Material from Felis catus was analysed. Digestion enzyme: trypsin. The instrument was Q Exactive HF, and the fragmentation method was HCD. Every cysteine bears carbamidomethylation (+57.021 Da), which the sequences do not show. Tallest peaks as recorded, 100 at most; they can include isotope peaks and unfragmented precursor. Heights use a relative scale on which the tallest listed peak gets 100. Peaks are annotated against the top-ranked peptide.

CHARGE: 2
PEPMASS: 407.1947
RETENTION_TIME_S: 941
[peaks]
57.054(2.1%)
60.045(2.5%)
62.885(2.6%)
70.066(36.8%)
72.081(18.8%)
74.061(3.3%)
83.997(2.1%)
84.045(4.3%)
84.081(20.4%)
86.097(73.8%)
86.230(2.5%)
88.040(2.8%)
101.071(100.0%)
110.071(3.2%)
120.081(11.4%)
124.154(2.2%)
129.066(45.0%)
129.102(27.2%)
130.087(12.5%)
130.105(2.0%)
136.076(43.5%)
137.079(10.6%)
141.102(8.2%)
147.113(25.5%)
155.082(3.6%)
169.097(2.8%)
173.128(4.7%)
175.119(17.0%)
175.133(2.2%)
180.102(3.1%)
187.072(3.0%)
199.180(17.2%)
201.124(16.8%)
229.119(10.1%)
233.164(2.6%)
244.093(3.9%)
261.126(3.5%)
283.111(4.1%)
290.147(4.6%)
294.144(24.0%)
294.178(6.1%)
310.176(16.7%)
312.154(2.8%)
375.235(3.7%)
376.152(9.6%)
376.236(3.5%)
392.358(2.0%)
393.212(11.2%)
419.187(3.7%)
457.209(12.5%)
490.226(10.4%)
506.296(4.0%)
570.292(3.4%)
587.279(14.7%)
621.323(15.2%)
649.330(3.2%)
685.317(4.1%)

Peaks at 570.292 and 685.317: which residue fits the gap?
Gap of 115.025 observed, consistent with residue mass 115.027 for aspartate (D).

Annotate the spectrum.
147.113 y1+, 310.176 y2+, 457.209 y3+, 570.292 y4+, 685.317 y5+, 129.066 b2+, 244.093 b3+, 129.102 y1-H2O+, 130.087 y1-NH3+, 393.212 y3-CH4SO+, 506.296 y4-CH4SO+, 621.323 y5-CH4SO+, 101.071 a2+, 187.072 internal-AD, 201.124 internal-DI-CO, 229.119 internal-DI, 261.126 internal-IM(ox), 376.152 internal-DIM(ox), 84.081 imm. K-NH3, 86.097 imm. L/I, 88.040 imm. D, 136.076 imm. Y, 130.105 y1-H2O+ 13C, 137.079 imm. Y 13C

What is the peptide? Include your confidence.
GADIM(ox)YK [secure]

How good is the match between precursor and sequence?
The m/z calculates to 407.1942, so the error is +1.2 ppm.

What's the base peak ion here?
Ion a2+ is the peak at m/z 101.071: the first 2 residues (GA), charge 1+, minus CO.